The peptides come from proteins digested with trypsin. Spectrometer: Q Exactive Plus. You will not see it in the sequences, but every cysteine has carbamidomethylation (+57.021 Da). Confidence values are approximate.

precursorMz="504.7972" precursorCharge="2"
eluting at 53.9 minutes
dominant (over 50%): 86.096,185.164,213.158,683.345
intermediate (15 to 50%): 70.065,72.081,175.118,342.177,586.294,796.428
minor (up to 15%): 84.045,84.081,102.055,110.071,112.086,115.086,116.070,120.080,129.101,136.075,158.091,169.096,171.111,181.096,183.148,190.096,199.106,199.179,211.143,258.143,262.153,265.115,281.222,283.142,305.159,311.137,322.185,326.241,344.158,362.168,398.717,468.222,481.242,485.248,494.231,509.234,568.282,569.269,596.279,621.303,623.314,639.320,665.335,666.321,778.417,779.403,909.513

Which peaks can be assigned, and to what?
683.345	y5
213.158	b2
185.164	a2
86.096	L/I immonium
72.081	V immonium
342.177	y5++
70.065	P immonium
796.428	y6
586.294	y4
175.118	y1
120.080	F immonium
485.248	y3
322.185	y2
666.321	y5-NH3
199.106	internal-PT
305.159	y2-NH3
665.335	y5-H2O
136.075	Y immonium
344.158	internal-PTY-H2O
171.111	internal-PT-CO
909.513	y7
362.168	internal-PTY
468.222	y3-NH3
181.096	internal-PT-H2O
183.148	internal-LP-CO
158.091	y1-NH3
779.403	y6-NH3
283.142	internal-YF-CO
211.143	internal-LP
326.241	b3
311.137	internal-YF
112.086	R-NH3 immonium
509.234	internal-PTYF
398.717	y6++
265.115	internal-TY
568.282	y4-H2O
569.269	y4-NH3
778.417	y6-H2O

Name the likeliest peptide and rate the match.
VLLPTYFR, 99%